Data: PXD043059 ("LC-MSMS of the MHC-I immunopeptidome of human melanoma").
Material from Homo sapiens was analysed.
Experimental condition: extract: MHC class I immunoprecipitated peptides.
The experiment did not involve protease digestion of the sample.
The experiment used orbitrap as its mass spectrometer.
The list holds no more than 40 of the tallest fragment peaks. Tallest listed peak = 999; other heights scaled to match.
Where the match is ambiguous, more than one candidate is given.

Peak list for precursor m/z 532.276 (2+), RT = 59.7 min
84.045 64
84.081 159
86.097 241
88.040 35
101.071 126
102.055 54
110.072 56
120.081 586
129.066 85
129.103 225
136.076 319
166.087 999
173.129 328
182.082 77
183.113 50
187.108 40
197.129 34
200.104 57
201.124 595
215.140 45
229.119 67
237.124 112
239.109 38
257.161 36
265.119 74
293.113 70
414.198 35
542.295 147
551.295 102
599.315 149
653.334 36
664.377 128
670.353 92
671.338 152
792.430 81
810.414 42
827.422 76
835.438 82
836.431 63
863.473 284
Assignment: DIKQEGVGAF
P(correct): 0.90
Other contenders: none in contention
Modifications: none; Molecular formula: C47H74N12O16; Monoisotopic mass: 1062.5346 Da; Intensity explained: 58%; Bonds covered: 4 of 9; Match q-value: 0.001; Protein: ETS translocation variant 4 (ETV4, P43268); Residues: 320-329; Protein's organism: Homo sapiens
Annotation:
| m/z | ion |
|---|---|
| 166.087 | y1 |
| 201.124 | a2 |
| 120.081 | imm F |
| 86.097 | imm L/I |
| 84.081 | imm K-17 |
| 671.338 | b6 |
| 101.071 | imm Q |
| 237.124 | y2 |
| 129.066 | GA internal |
| 835.438 | y8 |
| 827.422 | b8 |
| 229.119 | b2 |
| 84.045 | imm E-18 |
| 102.055 | imm E |
| 257.161 | KQ internal |
| 88.040 | a1 |
| 414.198 | QEGV internal |